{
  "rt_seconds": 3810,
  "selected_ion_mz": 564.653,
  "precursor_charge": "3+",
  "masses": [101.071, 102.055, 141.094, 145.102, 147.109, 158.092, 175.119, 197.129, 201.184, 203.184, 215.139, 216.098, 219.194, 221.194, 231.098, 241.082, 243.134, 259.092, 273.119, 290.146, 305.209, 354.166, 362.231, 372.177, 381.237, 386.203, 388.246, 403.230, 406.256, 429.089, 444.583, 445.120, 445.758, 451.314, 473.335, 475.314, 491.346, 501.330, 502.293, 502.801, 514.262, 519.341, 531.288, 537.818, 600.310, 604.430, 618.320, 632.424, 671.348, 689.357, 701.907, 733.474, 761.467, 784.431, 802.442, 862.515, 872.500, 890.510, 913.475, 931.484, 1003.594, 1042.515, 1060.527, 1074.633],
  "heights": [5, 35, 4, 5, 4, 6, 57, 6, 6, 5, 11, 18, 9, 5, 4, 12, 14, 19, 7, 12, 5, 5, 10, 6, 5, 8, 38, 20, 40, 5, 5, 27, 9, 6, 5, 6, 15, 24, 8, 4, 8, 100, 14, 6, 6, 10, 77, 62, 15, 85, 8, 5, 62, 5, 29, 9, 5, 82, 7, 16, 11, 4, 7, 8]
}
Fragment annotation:
519.341: b2
689.357: y6
890.510: b5
618.320: y5
761.467: b4
632.424: b3
175.119: y1
406.256: b1
102.055: immonium E
802.442: y7
501.330: b2-H2O
403.230: y3
259.092: internal EE
216.098: internal SQ
931.484: y8
491.346: a2
671.348: y6-H2O
243.134: internal LE
531.288: y4
290.146: y2
241.082: internal EE-H2O
215.139: internal LE-CO
1003.594: b6
604.430: a3
862.515: a5
514.262: y4-NH3
1074.633: b7
386.203: y3-NH3
1060.527: y9
273.119: y2-NH3
913.475: y8-H2O
600.310: y5-H2O
372.177: internal LEE
158.092: y1-NH3
101.071: immonium Q
784.431: y7-H2O
354.166: internal LEE-H2O
872.500: b5-H2O
733.474: a4
305.209: whole tag
1042.515: y9-H2O
231.098: internal EE-CO
Candidate: (+304.21)-TLLEELASQLDR [confident, 99%]
Mods: an iTRAQ 8-plex tag on the N-terminus
Chemical formula: C66[13C]7H126N19[15N]O25
Calculated monoisotopic mass: 1690.9408 Da
Share of listed intensity explained: 84%
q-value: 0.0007
Measured neutral mass: 1690.937 Da

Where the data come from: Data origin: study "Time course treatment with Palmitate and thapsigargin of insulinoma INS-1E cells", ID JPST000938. The sample under study is from Rattus rattus. Recorded for this sample: material: INS-1E insulinoma cells; strain: INS-1E. Proteolytic enzyme: trypsin. The instrument in this experiment was LTQ Orbitrap Velos; ions were fragmented by HCD.